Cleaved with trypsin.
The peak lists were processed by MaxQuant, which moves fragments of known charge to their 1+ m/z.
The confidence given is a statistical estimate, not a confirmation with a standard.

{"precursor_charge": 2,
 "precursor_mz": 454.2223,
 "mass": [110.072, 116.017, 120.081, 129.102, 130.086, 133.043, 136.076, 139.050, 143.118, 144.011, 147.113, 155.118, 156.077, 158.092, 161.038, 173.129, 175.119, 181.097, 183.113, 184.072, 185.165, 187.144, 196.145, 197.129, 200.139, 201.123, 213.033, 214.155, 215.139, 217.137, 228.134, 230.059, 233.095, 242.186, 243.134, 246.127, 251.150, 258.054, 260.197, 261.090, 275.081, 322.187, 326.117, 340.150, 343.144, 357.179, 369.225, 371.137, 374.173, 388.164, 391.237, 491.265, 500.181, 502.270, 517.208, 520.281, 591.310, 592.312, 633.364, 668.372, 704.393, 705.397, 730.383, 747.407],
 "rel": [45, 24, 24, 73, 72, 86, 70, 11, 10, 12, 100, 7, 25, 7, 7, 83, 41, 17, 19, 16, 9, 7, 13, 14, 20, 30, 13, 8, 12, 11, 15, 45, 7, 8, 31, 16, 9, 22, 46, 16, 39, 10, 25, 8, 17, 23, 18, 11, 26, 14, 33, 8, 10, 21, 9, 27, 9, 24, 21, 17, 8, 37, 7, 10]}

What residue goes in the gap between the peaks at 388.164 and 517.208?
Measured gap 129.044 versus residue mass 129.043: a match to glutamate (E).

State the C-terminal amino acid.
Lysine, symbol K.

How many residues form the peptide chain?
7 amino acid residues.

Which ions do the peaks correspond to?
147.113 = y1 +K, 260.197 = y2 +L, 391.237 = y3 +M, 520.281 = y4 +E, 633.364 = y5 +I, 747.407 = y6 +N, 275.081 = b2 +C[Carbamidomethyl]N, 388.164 = b3 +I, 517.208 = b4 +E, 129.102 = y1-H2O, 130.086 = y1-NH3, 242.186 = y2-H2O, 502.270 = y4-H2O, 730.383 = y6-NH3, 258.054 = b2-NH3, 371.137 = b3-NH3, 500.181 = b4-NH3, 133.043 = a1, 357.179 = internal NIE, 374.173 = internal IEM

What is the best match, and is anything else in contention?
  C[Carbamidomethyl]NIEMLK: 99%

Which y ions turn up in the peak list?
y1, y2, y3, y4, y5 and y6.

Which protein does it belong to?
Chromodomain Y-like protein (LOC118281732, A0A9R0DKR2, Spodoptera frugiperda), residues 709 to 715; it is shared, with other genes numbering 1.

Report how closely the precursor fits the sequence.
The m/z should be 454.2224 in theory, so the error is -0.3 ppm.

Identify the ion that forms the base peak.
At m/z 147.113 the ion is y1, which denotes the last residue (K), charge 1+.